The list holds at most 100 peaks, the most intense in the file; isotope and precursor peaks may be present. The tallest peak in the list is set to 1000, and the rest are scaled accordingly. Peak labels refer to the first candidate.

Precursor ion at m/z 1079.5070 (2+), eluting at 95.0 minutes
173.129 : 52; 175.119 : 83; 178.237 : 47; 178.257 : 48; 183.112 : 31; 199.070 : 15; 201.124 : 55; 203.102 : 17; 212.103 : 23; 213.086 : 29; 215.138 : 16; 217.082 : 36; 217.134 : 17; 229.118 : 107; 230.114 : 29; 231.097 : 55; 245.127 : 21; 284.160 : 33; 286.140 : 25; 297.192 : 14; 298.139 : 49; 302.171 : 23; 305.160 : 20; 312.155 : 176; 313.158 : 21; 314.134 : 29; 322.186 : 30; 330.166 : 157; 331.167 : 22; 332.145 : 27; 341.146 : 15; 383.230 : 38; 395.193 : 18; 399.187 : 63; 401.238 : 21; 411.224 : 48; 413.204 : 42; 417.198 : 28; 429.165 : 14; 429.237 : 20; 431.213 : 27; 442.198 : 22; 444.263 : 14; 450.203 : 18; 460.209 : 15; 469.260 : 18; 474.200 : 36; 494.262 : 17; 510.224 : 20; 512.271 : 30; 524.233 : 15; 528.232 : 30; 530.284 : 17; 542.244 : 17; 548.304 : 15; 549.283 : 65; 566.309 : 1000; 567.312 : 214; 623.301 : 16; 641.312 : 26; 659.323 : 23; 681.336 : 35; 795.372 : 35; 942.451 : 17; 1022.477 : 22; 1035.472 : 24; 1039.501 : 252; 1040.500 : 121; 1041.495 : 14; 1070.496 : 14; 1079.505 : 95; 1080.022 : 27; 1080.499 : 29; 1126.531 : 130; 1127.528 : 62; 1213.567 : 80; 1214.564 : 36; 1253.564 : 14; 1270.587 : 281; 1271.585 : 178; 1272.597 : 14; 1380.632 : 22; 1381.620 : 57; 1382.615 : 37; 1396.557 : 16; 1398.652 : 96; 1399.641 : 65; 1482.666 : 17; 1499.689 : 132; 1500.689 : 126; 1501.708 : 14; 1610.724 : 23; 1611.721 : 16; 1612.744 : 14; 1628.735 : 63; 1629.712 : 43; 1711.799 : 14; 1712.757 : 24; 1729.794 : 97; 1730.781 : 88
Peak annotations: 175.119 (y1 +R) | 322.186 (y2 +F) | 469.260 (y3 +F) | 566.309 (y4 +P) | 681.336 (y5 +D) | 795.372 (y6 +N) | 942.451 (y7 +F) | 1039.501 (y8 +P) | 1126.531 (y9 +S) | 1213.567 (y10 +S) | 1270.587 (y11 +G) | 1398.652 (y12 +Q) | 1499.689 (y13 +T) | 1628.735 (y14 +E) | 1729.794 (y15 +T) | 229.118 (b2 +ID) | 330.166 (b3 +T) | 429.237 (b4 +V) | 530.284 (b5 +T) | 659.323 (b6 +E) | 305.160 (y2-NH3) | 549.283 (y4-NH3) | 1022.477 (y8-NH3) | 1253.564 (y11-NH3) | 1380.632 (y12-H2O) | 1381.620 (y12-NH3) | 1482.666 (y13-NH3) | 1610.724 (y14-H2O) | 1712.757 (y15-NH3) | 312.155 (b3-H2O) | 411.224 (b4-H2O) | 512.271 (b5-H2O) | 641.312 (b6-H2O) | 201.124 (a2) | 302.171 (a3) | 401.238 (a4) | 1070.496 (precursor-H2O^2) | 1079.505 (precursor^2) | 199.070 (int. DT-H2O) | 203.102 (int. TE-CO) | 212.103 (int. TQ-H2O) | 213.086 (int. DP) | 217.082 (int. DT) | 217.134 (int. PF-CO) | 230.114 (int. TQ) | 231.097 (int. TE) | 245.127 (int. PF) | 314.134 (int. TET-H2O) | 332.145 (int. TET) | 417.198 (int. DTVT) | 431.213 (int. TVTE) | 474.200 (int. PFND) | 313.158 (b3-H2O+i) | 331.167 (b3+i) | 567.312 (y4+i) | 1040.500 (y8+i) | 1041.495 (y8+2i) | 1127.528 (y9+i) | 1214.564 (y10+i) | 1271.585 (y11+i) | 1272.597 (y11+2i) | 1382.615 (y12-NH3+i) | 1500.689 (y13+i) | 1611.721 (y14-H2O+i)
Call: IDTVTETQGSSPFNDPFFR (0.99)
PTMs: none
Formula: C96H140N24O33
Calculated monoisotopic mass: 2157.0015 Da
Backbone bonds with an ion: 17 of 18
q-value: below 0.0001
Neutral mass: 2156.999 Da
Residues whose order the peaks leave open: I1-D2

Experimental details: Derived from Moorella thermoacetica ATCC 39073. Recorded for this sample: strain: ATCC 39073. Proteolysis: trypsin. How were the spectra acquired? On Orbitrap Fusion Lumos, using HCD.